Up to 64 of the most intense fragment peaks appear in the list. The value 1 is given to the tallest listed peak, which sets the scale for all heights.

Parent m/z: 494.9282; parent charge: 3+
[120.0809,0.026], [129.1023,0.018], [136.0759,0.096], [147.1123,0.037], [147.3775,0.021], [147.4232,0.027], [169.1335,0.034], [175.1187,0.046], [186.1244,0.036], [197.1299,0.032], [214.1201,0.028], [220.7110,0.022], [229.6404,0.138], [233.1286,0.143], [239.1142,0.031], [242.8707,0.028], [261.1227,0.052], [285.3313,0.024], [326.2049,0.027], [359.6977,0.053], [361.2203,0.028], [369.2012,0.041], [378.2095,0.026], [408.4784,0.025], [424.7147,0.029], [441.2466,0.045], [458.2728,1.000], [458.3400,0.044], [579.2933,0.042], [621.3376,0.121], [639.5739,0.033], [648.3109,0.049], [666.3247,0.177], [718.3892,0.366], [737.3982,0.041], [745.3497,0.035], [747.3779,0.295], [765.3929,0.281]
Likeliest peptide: NVIHDSVPYPVSR
Probability correct: 0.99
Monoisotopic mass: 1481.7627 Da
Mass error: +0.1 ppm
Bond coverage: 8 of 12
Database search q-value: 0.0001
Precursor neutral mass: 1481.763 Da
Residues whose order the peaks leave open: N1-V2, I3-D5, V11-S12
Fragment matches: 175.1187 y1, 361.2203 y3, 458.2728 y4, 229.6404 y4^2, 621.3376 y5, 718.3892 y6, 359.6977 y6^2, 214.1201 b2, 579.2933 b5, 666.3247 b6, 765.3929 b7, 441.2466 y4-17, 648.3109 b6-18, 747.3779 b7-18, 186.1244 a2, 737.3982 a7, 169.1335 internal-VP-28, 197.1299 internal-VP, 233.1286 internal-PY-28, 261.1227 internal-PY, 136.0759 Y immonium

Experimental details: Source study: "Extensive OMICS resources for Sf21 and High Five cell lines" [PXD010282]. The study covers Spodoptera frugiperda and Trichoplusia ni. Conditions of this sample: strain: High Five; material: cells; extract: tryptic peptides, high pH reversed-phase prefractionated; method: MaxQuant Andromeda peak list, HCD FTMS. Protease used: trypsin. Processing: isotope clusters collapsed and converted to charge 1; other peaks left as measured.